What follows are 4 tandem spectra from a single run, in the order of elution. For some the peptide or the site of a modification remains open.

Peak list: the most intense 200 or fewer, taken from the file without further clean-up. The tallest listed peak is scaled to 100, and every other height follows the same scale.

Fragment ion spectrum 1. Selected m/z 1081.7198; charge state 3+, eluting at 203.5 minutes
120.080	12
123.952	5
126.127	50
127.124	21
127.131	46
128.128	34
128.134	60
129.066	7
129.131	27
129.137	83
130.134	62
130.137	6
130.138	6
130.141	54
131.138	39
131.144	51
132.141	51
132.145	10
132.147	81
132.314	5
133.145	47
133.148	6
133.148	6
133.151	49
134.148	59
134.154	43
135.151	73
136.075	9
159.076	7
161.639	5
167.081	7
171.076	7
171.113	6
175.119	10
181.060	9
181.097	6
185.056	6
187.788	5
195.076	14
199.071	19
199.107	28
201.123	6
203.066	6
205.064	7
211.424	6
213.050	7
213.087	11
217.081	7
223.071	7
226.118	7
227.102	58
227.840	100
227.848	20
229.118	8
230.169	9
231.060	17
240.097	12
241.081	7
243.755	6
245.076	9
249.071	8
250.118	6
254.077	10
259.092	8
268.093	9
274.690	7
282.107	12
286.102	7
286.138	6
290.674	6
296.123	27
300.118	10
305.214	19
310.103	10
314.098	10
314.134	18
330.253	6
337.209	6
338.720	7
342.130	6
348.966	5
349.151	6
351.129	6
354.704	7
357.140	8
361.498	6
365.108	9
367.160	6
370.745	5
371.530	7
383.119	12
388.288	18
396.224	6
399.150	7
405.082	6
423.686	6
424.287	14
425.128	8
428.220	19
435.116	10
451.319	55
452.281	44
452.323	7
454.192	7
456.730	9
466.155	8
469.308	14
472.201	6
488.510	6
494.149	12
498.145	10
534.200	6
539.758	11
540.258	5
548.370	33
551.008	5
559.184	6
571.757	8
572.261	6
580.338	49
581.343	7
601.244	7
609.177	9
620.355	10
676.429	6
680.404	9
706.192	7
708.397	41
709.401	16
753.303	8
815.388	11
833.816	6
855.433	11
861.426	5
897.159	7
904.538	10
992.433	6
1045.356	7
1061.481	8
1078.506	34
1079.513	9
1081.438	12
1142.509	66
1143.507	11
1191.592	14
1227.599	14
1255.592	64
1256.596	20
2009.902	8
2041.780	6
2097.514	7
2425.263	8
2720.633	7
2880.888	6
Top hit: [TMTpro]-FQQM[Oxidation]GDDLPES[Phospho]ASESTEESDS[Phospho]EDDD (doubtful); else [TMTpro]-FQQM[Oxidation]GDDLPESASESTEES[Phospho]DS[Phospho]EDDD (doubtful); else [TMTpro]-FQQM[Oxidation]GDDLPES[Phospho]ASESTEES[Phospho]DSEDDD (doubtful); else [TMTpro]-FQQM[Oxidation]GDDLPESASES[Phospho]TEESDS[Phospho]EDDD (doubtful)
Matched peaks, taking the likeliest candidate: [(120.080, "imm F"), (126.127, "reporter"), (127.124, "reporter"), (127.131, "reporter"), (128.128, "reporter"), (128.134, "reporter"), (129.131, "reporter"), (129.137, "reporter"), (130.134, "reporter"), (130.137, "reporter"), (130.138, "reporter"), (130.141, "reporter"), (131.138, "reporter"), (131.144, "reporter"), (132.141, "reporter"), (132.145, "reporter"), (132.147, "reporter"), (133.145, "reporter"), (133.148, "reporter"), (133.148, "reporter"), (133.151, "reporter"), (134.148, "reporter"), (134.154, "reporter"), (135.151, "reporter"), (231.060, "y2-H2O"), (249.071, "y2"), (305.214, "whole tag"), (424.287, "a1"), (435.116, "internal M[Oxidation]GDD"), (452.281, "b1"), (580.338, "b2"), (581.343, "b2 13C"), (680.404, "a3"), (708.397, "b3"), (709.401, "b3 13C"), (855.433, "b4"), (1078.506, "b7-CH4SO"), (1079.513, "b7-CH4SO 13C"), (1142.509, "b7"), (1143.507, "b7 13C"), (1191.592, "b8-CH4SO"), (1227.599, "a8"), (1255.592, "b8"), (1256.596, "b8 13C")]

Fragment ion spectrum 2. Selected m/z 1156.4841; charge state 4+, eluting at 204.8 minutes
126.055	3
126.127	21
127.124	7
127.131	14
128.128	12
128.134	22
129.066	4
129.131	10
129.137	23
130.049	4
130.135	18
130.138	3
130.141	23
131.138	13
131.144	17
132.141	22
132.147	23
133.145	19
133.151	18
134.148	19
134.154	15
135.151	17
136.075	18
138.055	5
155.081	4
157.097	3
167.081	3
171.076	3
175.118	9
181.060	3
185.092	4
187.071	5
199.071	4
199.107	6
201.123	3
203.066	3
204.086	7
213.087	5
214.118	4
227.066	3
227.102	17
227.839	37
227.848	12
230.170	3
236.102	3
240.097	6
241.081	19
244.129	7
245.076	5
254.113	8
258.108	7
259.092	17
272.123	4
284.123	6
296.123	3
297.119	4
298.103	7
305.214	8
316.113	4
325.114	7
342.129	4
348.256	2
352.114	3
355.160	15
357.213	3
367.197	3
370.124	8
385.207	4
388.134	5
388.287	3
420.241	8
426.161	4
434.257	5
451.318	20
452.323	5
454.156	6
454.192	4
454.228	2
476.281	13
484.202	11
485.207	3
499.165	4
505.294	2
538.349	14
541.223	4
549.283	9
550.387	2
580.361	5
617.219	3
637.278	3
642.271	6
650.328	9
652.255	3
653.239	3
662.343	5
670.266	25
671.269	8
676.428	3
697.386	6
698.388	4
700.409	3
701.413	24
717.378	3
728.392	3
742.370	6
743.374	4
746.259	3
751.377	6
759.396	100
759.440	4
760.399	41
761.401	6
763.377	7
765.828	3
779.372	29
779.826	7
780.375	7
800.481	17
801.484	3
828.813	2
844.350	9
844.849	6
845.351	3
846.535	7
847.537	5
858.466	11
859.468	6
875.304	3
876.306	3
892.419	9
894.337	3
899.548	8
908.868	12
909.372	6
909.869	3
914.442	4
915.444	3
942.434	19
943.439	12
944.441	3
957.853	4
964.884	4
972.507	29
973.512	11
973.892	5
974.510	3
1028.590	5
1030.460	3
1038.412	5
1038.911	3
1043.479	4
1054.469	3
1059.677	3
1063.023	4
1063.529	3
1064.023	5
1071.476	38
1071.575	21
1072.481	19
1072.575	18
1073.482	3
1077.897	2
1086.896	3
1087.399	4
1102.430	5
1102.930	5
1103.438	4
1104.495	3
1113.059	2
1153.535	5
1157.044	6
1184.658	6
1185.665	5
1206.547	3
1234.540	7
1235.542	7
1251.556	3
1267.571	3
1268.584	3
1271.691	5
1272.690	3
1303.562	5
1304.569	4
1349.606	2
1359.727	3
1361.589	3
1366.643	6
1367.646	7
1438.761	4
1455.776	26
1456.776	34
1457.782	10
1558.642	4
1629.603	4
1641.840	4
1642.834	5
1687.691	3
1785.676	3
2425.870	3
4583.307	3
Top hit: [TMTpro]-DETEYEYS[Phospho]GS[Phospho]EEEEEEVPEQEGEPSSIVNVPGESTLR (confident)
Matched peaks: [(126.127, "reporter"), (127.124, "reporter"), (127.131, "reporter"), (128.128, "reporter"), (128.134, "reporter"), (129.131, "reporter"), (129.137, "reporter"), (130.135, "reporter"), (130.138, "reporter"), (130.141, "reporter"), (131.138, "reporter"), (131.144, "reporter"), (132.141, "reporter"), (132.147, "reporter"), (133.145, "reporter"), (133.151, "reporter"), (134.148, "reporter"), (134.154, "reporter"), (135.151, "reporter"), (136.075, "imm Y"), (175.118, "y1"), (254.113, "internal PSS-H2O"), (272.123, "internal PSS"), (284.123, "internal GEP"), (298.103, "internal EGE-H2O"), (305.214, "whole tag"), (316.113, "internal EGE"), (355.160, "internal PEQ"), (370.124, "internal EEE-H2O"), (385.207, "internal PSSI"), (388.134, "internal EEE"), (420.241, "b1"), (454.228, "internal VPEQ"), (476.281, "y4"), (484.202, "internal PEQE"), (485.207, "internal PEQE 13C"), (541.223, "internal PEQEG"), (549.283, "b2"), (650.328, "b3"), (662.343, "y6"), (670.266, "internal PEQEGE"), (671.269, "internal PEQEGE 13C"), (728.392, "y14 2+"), (742.370, "y7-NH3"), (743.374, "y7-NH3 13C"), (751.377, "a4"), (759.396, "y7"), (760.399, "y7 13C"), (761.401, "y7 13C2"), (779.372, "b4"), (780.375, "b4 13C"), (858.466, "y8"), (859.468, "y8 13C"), (914.442, "a5"), (915.444, "a5 13C"), (942.434, "b5"), (943.439, "b5 13C"), (944.441, "b5 13C2"), (972.507, "y9"), (973.512, "y9 13C"), (974.510, "y9 13C2"), (1043.479, "a6"), (1063.023, "y20 2+"), (1063.529, "y20 2+ 13C"), (1064.023, "y20 2+ 13C2"), (1071.476, "b6"), (1071.575, "y10"), (1072.481, "b6 13C"), (1072.575, "y10 13C"), (1073.482, "b6 13C2"), (1184.658, "y11"), (1185.665, "y11 13C"), (1206.547, "a7"), (1234.540, "b7"), (1235.542, "b7 13C"), (1271.691, "y12"), (1272.690, "y12 13C"), (1303.562, "b8-H3PO4"), (1304.569, "b8-H3PO4 13C"), (1438.761, "y14-NH3"), (1455.776, "y14"), (1456.776, "y14 13C"), (1457.782, "y14 13C2"), (1641.840, "y16"), (1642.834, "y16 13C"), (1785.676, "b12-H3PO4")]

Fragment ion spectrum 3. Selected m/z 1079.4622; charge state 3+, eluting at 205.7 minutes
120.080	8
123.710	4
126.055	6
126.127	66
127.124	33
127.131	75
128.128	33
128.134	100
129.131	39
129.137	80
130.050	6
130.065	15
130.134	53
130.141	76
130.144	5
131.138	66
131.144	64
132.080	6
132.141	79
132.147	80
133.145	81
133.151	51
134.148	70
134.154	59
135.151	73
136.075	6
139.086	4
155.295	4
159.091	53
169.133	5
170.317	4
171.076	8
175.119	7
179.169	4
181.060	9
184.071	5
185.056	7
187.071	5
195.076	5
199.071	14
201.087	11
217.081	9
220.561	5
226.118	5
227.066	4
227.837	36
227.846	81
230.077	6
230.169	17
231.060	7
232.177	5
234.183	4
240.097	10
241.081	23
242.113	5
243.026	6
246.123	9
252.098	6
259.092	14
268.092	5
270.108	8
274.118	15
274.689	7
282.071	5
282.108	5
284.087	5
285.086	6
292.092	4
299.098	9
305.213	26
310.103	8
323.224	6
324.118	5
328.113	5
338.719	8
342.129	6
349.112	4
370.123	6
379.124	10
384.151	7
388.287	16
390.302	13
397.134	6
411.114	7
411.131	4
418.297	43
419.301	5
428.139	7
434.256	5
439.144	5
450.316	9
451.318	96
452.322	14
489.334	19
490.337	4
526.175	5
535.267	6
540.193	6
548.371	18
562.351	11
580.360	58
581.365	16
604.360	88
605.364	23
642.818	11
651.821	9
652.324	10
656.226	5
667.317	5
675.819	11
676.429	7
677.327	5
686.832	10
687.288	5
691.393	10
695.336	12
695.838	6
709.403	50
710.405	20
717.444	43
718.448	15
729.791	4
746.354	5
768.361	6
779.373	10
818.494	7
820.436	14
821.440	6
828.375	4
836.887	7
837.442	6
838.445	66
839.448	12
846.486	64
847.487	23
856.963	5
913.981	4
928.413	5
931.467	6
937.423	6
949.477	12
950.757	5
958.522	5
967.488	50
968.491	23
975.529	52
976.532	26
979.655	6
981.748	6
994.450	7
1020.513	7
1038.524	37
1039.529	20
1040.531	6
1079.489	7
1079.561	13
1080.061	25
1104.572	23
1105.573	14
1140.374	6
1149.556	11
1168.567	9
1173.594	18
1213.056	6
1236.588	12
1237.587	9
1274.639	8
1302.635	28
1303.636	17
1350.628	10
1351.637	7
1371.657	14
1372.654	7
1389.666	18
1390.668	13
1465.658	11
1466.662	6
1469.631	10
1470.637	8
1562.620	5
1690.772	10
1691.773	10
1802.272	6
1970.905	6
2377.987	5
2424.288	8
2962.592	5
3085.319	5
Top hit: [TMTpro]-LADLEEES[Phospho]ESWDNS[Phospho]EAEEEEK[TMTpro] (confident)
Matched peaks: [(126.127, "reporter"), (127.124, "reporter"), (127.131, "reporter"), (128.128, "reporter"), (128.134, "reporter"), (129.131, "reporter"), (129.137, "reporter"), (130.134, "reporter"), (130.141, "reporter"), (130.144, "reporter"), (131.138, "reporter"), (131.144, "reporter"), (132.141, "reporter"), (132.147, "reporter"), (133.145, "reporter"), (133.151, "reporter"), (134.148, "reporter"), (134.154, "reporter"), (135.151, "reporter"), (159.091, "imm W"), (187.071, "internal AD"), (199.071, "internal ES-H2O"), (201.087, "internal EA"), (217.081, "internal ES"), (230.077, "internal DN"), (241.081, "internal EE-H2O"), (246.123, "internal SW-CO"), (259.092, "internal EE"), (274.118, "internal SW"), (305.213, "whole tag"), (390.302, "a1"), (418.297, "b1"), (419.301, "b1 13C"), (451.318, "y1"), (452.322, "y1 13C"), (489.334, "b2"), (490.337, "b2 13C"), (562.351, "y2-H2O"), (580.360, "y2"), (581.365, "y2 13C"), (604.360, "b3"), (605.364, "b3 13C"), (675.819, "y9-H3PO4 2+"), (691.393, "y3-H2O"), (709.403, "y3"), (710.405, "y3 13C"), (717.444, "b4"), (718.448, "b4 13C"), (818.494, "a5"), (820.436, "y4-H2O"), (821.440, "y4-H2O 13C"), (838.445, "y4"), (839.448, "y4 13C"), (846.486, "b5"), (847.487, "b5 13C"), (949.477, "y5-H2O"), (967.488, "y5"), (968.491, "y5 13C"), (975.529, "b6"), (976.532, "b6 13C"), (1020.513, "y6-H2O"), (1038.524, "y6"), (1039.529, "y6 13C"), (1040.531, "y6 13C2"), (1104.572, "b7"), (1105.573, "b7 13C"), (1149.556, "y7-H2O"), (1173.594, "b8-H3PO4"), (1236.588, "y8-H3PO4"), (1237.587, "y8-H3PO4 13C"), (1302.635, "b9-H3PO4"), (1303.636, "b9-H3PO4 13C"), (1350.628, "y9-H3PO4"), (1351.637, "y9-H3PO4 13C"), (1389.666, "b10-H3PO4"), (1390.668, "b10-H3PO4 13C"), (1465.658, "y10-H3PO4"), (1466.662, "y10-H3PO4 13C"), (1469.631, "b10-H2O"), (1470.637, "b10-H2O 13C"), (1690.772, "b12-H3PO4"), (1691.773, "b12-H3PO4 13C")]

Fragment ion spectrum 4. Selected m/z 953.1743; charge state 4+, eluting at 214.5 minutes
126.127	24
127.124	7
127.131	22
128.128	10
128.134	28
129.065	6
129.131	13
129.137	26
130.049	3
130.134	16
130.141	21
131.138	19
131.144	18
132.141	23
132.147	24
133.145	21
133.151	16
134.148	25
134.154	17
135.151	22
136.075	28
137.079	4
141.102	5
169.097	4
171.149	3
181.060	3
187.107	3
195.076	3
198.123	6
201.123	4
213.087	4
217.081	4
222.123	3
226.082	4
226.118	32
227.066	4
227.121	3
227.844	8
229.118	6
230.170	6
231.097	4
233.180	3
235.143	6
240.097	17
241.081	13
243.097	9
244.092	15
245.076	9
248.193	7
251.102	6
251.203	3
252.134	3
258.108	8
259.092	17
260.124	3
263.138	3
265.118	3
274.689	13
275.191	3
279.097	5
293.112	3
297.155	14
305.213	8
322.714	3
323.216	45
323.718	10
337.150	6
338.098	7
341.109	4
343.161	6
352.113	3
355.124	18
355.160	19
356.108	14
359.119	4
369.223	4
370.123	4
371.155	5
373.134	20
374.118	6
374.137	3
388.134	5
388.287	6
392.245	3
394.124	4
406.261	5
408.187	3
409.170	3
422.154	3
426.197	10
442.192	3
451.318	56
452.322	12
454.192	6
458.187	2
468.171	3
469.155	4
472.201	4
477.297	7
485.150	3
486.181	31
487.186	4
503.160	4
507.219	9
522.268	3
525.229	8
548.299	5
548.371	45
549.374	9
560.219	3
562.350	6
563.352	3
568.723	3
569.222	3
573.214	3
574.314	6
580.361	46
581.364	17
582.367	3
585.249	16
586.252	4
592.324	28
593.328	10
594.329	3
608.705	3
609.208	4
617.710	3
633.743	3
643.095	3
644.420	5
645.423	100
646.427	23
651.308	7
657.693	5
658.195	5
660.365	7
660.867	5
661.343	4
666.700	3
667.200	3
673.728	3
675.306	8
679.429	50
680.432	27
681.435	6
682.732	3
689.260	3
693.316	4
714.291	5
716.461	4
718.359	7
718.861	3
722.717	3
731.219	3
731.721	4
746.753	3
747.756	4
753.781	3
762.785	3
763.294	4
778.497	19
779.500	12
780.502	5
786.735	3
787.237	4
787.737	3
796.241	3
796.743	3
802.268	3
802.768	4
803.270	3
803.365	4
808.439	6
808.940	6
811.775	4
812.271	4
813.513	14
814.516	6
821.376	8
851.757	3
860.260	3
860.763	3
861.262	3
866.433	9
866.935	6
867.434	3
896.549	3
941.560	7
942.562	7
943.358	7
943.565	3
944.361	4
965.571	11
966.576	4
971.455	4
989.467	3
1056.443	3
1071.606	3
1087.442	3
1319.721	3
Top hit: [Acetyl]-AEQDVENDLLDYDEEEEPQAPQES[Phospho]TPAPPK[TMTpro] (tentative); else [Acetyl]-AEQDVENDLLDYDEEEEPQAPQEST[Phospho]PAPPK[TMTpro] (tentative)
Matched peaks, taking the likeliest candidate: [(126.127, "reporter"), (127.124, "reporter"), (127.131, "reporter"), (128.128, "reporter"), (128.134, "reporter"), (129.131, "reporter"), (129.137, "reporter"), (130.134, "reporter"), (130.141, "reporter"), (131.138, "reporter"), (131.144, "reporter"), (132.141, "reporter"), (132.147, "reporter"), (133.145, "reporter"), (133.151, "reporter"), (134.148, "reporter"), (134.154, "reporter"), (135.151, "reporter"), (136.075, "imm Y"), (137.079, "imm Y 13C"), (243.097, "b2"), (274.689, "y2 2+"), (275.191, "y2 2+ 13C"), (297.155, "internal PQA"), (305.213, "whole tag"), (323.216, "y3 2+"), (323.718, "y3 2+ 13C"), (337.150, "internal EPQ-H2O"), (341.109, "internal END-H2O"), (343.161, "a3"), (355.124, "internal EQD-H2O"), (355.160, "internal EPQ"), (356.108, "internal DEE-H2O"), (359.119, "internal END"), (370.123, "internal EEE-H2O"), (371.155, "b3"), (373.134, "internal EQD"), (374.118, "internal DEE"), (374.137, "internal EQD 13C"), (388.134, "internal EEE"), (394.124, "internal DYD"), (426.197, "internal EPQA"), (451.318, "y1"), (452.322, "y1 13C"), (458.187, "a4"), (468.171, "b4-H2O"), (469.155, "b4-NH3"), (472.201, "internal EQDV"), (486.181, "b4"), (487.186, "b4 13C"), (503.160, "internal DEEE"), (522.268, "internal PQAPQ"), (548.371, "y2"), (549.374, "y2 13C"), (585.249, "b5"), (586.252, "b5 13C"), (645.423, "y3"), (646.427, "y3 13C"), (651.308, "internal PQAPQE"), (714.291, "b6"), (716.461, "y4"), (718.359, "y10 2+"), (718.861, "y10 2+ 13C"), (813.513, "y5"), (814.516, "y5 13C"), (866.433, "y13 2+"), (866.935, "y13 2+ 13C"), (867.434, "y13 2+ 13C2"), (896.549, "y6-H2O"), (943.358, "b8"), (944.361, "b8 13C"), (1056.443, "b9")]

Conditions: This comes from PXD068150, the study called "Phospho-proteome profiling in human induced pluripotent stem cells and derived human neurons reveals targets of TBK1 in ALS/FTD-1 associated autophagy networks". The sample was taken from Homo sapiens. Recorded for this sample: method: TMTpro 18-plex, Orbitrap HCD MS2. The digest was prepared with trypsin. Peptide fragmentation: HCD.